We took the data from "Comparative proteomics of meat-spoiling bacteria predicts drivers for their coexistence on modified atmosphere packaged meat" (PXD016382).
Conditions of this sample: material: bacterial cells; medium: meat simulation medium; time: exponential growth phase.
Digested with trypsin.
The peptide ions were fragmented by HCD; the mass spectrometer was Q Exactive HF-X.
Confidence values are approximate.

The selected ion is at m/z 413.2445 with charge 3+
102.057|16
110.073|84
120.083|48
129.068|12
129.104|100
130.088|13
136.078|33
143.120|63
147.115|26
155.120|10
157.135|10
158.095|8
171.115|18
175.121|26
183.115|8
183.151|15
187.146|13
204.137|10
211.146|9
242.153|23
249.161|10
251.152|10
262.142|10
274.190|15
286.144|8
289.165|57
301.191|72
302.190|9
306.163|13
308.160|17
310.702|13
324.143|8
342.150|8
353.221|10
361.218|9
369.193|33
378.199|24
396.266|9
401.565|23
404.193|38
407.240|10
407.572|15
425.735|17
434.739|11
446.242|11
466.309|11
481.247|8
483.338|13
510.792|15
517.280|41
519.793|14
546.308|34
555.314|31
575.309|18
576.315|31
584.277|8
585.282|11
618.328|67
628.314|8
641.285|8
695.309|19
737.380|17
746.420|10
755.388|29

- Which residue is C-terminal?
  R, arginine.

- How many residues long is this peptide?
  It has 12 residues.

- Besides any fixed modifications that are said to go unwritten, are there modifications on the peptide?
  No, nothing to report.

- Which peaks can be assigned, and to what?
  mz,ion
175.121,y1 +R
289.165,y3 +GG
404.193,y4 +D
517.280,y5 +I
618.328,y6 +T
755.388,y7 +H
378.199,y7++
434.739,y8++ +L
519.793,y10++ +GI
555.314,y11++ +A
483.338,b5
310.702,b6++ +H
158.095,y1-NH3
737.380,y7-H2O
369.193,y7-H2O++
425.735,y8-H2O++
510.792,y10-H2O++
546.308,y11-H2O++
183.115,b2-NH3
120.083,b3-H2O++
353.221,b4-NH3
466.309,b5-NH3
302.190,b6-NH3++
407.240,precursor-H2O+++
407.572,precursor-NH3+++
129.068,internal-AG
143.120,internal-GI-CO
171.115,internal-GI
242.153,internal-AGI
251.152,internal-LH
286.144,internal-IDG
110.073,immonium H

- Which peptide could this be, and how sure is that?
  1. KAGILHTIDGGR (prob. 99%)

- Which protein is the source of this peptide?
  Adenylate kinase (adk, A0AB35G074, Leuconostoc gelidum), residues 160 to 171 (not unique: other genes encoding it, 1).

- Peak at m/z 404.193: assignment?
  m/z 404.193: y4, the last 4 residues (DGGR), charge 1+.

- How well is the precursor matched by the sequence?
  Error in ppm: +14.4 (calculated m/z 413.2386).